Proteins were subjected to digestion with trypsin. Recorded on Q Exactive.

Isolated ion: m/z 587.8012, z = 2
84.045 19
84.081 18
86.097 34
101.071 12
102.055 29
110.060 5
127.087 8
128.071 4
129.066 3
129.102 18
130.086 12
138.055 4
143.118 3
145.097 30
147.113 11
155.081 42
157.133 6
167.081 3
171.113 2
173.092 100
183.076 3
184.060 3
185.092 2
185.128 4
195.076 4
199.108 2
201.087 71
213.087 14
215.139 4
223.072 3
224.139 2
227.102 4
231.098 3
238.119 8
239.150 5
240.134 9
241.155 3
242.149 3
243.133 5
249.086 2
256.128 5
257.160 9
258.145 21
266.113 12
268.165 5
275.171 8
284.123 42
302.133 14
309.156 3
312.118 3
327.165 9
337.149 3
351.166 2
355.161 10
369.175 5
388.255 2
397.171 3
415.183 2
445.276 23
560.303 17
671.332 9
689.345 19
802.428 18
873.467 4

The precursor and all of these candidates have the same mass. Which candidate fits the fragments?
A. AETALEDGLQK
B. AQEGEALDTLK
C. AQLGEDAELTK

A
Tally of matched b and y ions: 10 for A, 1 for B and 1 for C.

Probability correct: 99%
Annotated peaks:
mz,ion
84.05,imm(E-H2O)
84.08,imm(K-NH3)
86.10,imm(L/I)
101.07,imm(Q)
102.06,imm(E)
129.10,y1-H2O
130.09,y1-NH3
143.12,internal-GL-CO
147.11,y1
157.13,internal-AL-CO
171.11,internal-GL
173.09,a2
183.08,b2-H2O
185.13,internal-AL
201.09,b2
213.09,internal-ET-H2O
215.14,internal-LE-CO
231.10,internal-ET
242.15,internal-LQ
243.13,internal-LE
257.16,y2-H2O
258.15,y2-NH3
275.17,y2
284.12,b3-H2O
302.13,b3
355.16,b4-H2O
388.26,y3
415.18,internal-LEDG
445.28,y4
560.30,y5
671.33,y6-H2O
689.35,y6
802.43,y7
873.47,y8